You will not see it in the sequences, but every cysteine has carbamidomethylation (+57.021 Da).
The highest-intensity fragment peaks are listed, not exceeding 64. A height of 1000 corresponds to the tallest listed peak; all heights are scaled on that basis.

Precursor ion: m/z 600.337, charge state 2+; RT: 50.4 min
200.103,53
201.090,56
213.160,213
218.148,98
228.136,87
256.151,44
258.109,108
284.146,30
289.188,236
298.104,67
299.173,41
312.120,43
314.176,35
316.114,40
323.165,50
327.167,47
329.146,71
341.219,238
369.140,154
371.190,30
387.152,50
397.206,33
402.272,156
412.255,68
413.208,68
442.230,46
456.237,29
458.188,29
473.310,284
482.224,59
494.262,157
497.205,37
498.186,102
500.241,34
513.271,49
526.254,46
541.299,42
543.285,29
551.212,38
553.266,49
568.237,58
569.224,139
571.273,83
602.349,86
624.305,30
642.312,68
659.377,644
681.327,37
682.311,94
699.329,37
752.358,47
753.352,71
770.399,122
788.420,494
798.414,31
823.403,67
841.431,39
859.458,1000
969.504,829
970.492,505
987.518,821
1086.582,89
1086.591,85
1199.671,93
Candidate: IVQAEGEALAAK
How sure: confident
Modified residues: none | Calculated monoisotopic mass: 1198.6558 Da | Matched intensity: 78% | Cleavages seen: 10 of 11 | Protein: Prohibitin (phb2.S, Q6DEB3) | Residues: 225-236 | Protein's organism: Xenopus laevis | Neutral mass: 1198.659 Da
Identified fragments: {"QA internal": 200.10, "b2": 213.16, "y2": 218.15, "VQ internal": 228.14, "AEG internal": 258.11, "y3": 289.19, "EGE-H2O internal": 298.10, "VQA internal": 299.17, "EGE internal": 316.11, "QAE internal": 329.15, "b3": 341.22, "AEGE internal": 387.15, "y4": 402.27, "b4": 412.26, "y5": 473.31, "y10²⁺": 494.26, "b5": 541.30, "y6": 602.35, "y7": 659.38, "y8-H2O": 770.40, "y8": 788.42, "b8": 798.41, "y9-H2O": 841.43, "y9": 859.46, "y10-H2O": 969.50, "y10-NH3": 970.49, "y10": 987.52, "y11": 1086.58, "p": 1199.67}

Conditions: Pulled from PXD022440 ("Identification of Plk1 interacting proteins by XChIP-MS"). The sample originates from Xenopus laevis. Conditions of this sample: material: chromatin immunoprecipitate from sperm nuclei replicated in egg extract; extract: formaldehyde cross-linked chromatin immunoprecipitation, in-gel tryptic digest. Digestion protease: trypsin. The peptides were measured on TripleTOF 4600.